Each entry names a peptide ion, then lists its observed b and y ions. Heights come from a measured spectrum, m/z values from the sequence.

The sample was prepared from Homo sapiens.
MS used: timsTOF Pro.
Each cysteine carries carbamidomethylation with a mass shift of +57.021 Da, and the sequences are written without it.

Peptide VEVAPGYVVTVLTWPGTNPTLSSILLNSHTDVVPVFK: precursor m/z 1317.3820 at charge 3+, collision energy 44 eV
m/z: 399.22 | I: 9302 = b4; m/z: 716.36 | I: 2170 = b7; m/z: 914.50 | I: 10000 = b9; m/z: 1015.55 | I: 1783 = b10; m/z: 1311.70 | I: 5273 = y24++; m/z: 1468.30 | I: 2015 = y27++

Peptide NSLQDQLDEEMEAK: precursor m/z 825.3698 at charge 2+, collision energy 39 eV
m/z: 315.17 | I: 8237 = b3; m/z: 347.19 | I: 10000 = y3; m/z: 443.22 | I: 7280 = b4; m/z: 558.25 | I: 2793 = b5; m/z: 686.31 | I: 7061 = b6; m/z: 736.32 | I: 4192 = y6; m/z: 799.39 | I: 735 = b7; m/z: 851.35 | I: 6177 = y7; m/z: 914.42 | I: 4854 = b8; m/z: 964.43 | I: 8164 = y8;
m/z: 1043.46 | I: 3896 = b9; m/z: 1092.49 | I: 2793 = y9; m/z: 1172.51 | I: 4192 = b10; m/z: 1207.51 | I: 3015 = y10; m/z: 1335.57 | I: 809 = y11

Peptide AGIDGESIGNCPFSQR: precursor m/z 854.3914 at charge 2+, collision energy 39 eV
m/z: 390.21 | I: 4602 = y3; m/z: 414.20 | I: 8320 = b5; m/z: 543.24 | I: 9468 = b6; m/z: 634.33 | I: 10000 = y5; m/z: 794.36 | I: 6548 = y6; m/z: 800.38 | I: 797 = b9; m/z: 908.40 | I: 2301 = y7; m/z: 914.42 | I: 5664 = b10; m/z: 965.43 | I: 5220 = y8; m/z: 1078.51 | I: 7964 = y9;
m/z: 1165.54 | I: 5488 = y10; m/z: 1318.57 | I: 8232 = b13